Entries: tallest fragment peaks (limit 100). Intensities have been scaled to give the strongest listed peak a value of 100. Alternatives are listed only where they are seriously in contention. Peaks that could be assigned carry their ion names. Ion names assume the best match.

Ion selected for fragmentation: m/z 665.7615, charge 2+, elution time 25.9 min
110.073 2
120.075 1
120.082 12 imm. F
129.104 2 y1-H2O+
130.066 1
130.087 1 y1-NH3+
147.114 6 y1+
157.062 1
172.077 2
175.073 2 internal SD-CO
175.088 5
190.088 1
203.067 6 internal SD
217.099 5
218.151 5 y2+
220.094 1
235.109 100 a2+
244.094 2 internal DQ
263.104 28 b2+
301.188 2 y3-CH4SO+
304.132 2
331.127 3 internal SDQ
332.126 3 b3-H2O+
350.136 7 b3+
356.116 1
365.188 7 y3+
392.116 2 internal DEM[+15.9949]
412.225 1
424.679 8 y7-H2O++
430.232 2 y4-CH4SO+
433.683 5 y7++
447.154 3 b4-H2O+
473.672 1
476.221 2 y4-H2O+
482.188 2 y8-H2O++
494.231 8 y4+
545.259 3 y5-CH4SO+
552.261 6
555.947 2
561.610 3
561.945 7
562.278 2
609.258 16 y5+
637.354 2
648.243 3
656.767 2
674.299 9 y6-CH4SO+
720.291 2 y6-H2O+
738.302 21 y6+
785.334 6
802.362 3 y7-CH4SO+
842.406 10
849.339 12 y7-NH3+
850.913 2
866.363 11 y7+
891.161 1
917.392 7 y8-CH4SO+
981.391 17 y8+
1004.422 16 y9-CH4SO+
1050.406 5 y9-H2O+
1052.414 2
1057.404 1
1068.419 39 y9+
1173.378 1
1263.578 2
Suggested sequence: DFSDQEDEM[+15.9949]AK
Conf.: firm
Not ruled out: n/a
Molecular formula: C53H79N13O25S; Monoisotopic mass: 1329.5031 Da; Explained intensity: 83%; Bond coverage: 9 of 10; Protein match: Cathepsin O (CTSO, P43234); Measured neutral mass: 1329.508 Da; Order taken from the database: D1-F2

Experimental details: The sample was obtained from Homo sapiens. Fragmentation method: HCD.